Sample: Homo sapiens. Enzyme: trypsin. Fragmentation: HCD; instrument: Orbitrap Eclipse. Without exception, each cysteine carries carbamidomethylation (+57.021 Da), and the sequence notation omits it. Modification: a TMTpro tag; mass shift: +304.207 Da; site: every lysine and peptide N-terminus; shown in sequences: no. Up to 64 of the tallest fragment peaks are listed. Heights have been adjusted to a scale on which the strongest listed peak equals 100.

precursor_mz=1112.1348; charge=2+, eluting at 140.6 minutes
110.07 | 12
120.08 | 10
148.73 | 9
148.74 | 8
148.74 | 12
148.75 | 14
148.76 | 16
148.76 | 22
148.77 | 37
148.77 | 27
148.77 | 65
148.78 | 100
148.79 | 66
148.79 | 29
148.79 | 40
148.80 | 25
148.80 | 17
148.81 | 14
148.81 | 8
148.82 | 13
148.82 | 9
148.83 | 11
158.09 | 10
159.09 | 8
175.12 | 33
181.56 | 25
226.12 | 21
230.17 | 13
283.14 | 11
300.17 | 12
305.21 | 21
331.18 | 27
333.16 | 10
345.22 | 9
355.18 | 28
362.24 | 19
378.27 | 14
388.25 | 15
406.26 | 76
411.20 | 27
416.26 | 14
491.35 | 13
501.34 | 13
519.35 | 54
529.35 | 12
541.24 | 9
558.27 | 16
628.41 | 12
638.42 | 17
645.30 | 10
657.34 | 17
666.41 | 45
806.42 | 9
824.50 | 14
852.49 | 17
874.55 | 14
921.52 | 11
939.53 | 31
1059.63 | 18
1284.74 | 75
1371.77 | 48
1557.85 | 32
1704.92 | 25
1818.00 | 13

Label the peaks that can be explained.
immonium F	120.08
y(1)-NH3	158.09
immonium W	159.09
y(1)	175.12
PQ internal	226.12
PQG internal	283.14
tag ion	305.21
GQF internal	333.16
y(3)	345.22
a(1)	378.27
b(1)	406.26
PQGQ internal	411.20
y(4)	416.26
a(2)	491.35
b(2)-H2O	501.34
b(2)	519.35
y(5)	529.35
PQGQF internal	558.27
y(6)	628.41
a(3)	638.42
PQGQFV internal	657.34
b(3)	666.41
a(4)	824.50
b(4)	852.49
y(8)	874.55
b(5)-H2O	921.52
b(5)	939.53
y(10)	1059.63
y(12)	1284.74
y(13)	1371.77
y(14)	1557.85
y(15)	1704.92
y(16)	1818.00

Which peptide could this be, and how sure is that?
TIFWSPQGQFVVLAGLR
Probability correct: 0.99

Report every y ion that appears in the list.
y1, y3, y4, y5, y6, y8, y10, y12, y13, y14, y15 and y16.

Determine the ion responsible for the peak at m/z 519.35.
m/z 519.35 is identified as b(2), representing the first 2 residues (TI), charge 1+.

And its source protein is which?
Eukaryotic translation initiation factor 3 subunit B (EIF3B, P55884), residues 613 to 629.

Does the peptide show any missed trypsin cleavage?
No.